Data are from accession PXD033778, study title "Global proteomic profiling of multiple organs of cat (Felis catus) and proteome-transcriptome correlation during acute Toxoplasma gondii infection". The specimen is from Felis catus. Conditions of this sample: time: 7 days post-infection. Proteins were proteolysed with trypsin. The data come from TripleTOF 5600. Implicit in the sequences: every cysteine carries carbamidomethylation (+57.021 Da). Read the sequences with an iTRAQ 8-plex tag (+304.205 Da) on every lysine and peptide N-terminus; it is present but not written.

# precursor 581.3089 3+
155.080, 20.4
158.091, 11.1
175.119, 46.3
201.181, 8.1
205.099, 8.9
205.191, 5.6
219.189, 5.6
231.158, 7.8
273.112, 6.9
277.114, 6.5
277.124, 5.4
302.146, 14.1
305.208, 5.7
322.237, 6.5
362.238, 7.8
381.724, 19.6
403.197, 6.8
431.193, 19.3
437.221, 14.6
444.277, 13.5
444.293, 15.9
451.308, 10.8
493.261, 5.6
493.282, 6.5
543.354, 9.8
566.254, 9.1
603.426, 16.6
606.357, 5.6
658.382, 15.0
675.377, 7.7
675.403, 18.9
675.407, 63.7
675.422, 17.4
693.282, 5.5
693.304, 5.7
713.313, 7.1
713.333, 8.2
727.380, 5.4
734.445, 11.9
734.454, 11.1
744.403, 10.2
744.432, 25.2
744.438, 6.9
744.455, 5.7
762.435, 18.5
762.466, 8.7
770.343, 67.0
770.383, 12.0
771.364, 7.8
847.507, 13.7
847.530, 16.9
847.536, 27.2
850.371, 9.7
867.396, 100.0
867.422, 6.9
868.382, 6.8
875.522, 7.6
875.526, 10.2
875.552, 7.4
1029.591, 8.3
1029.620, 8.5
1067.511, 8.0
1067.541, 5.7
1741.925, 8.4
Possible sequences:
1) RVDSIPGFEFDR (high)
Mods: only the fixed ones | Elemental formula: C71[13C]7H120N21[15N]O23 | Monoisotopic mass: 1740.9102 Da | Backbone bonds with an ion: 9 of 11 | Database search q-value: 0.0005 | Observed mass: 1740.905 Da | Order not fixed by the main ion series: V2-D3, F10-D11
Peak annotations: 175.119 y1; 437.221 y3; 566.254 y4; 713.333 y5; 770.343 y6; 867.396 y7; 1067.511 y9; 231.158 b1(2+); 675.407 b3; 762.435 b4; 381.724 b4(2+); 875.526 b5; 1029.591 b7; 158.091 y1-NH3; 850.371 y7-NH3; 543.354 b2-NH3; 658.382 b3-NH3; 744.432 b4-H2O; 734.445 a4; 847.530 a5; 155.080 int PG; 431.193 int PGFE; 693.282 int PGFEFD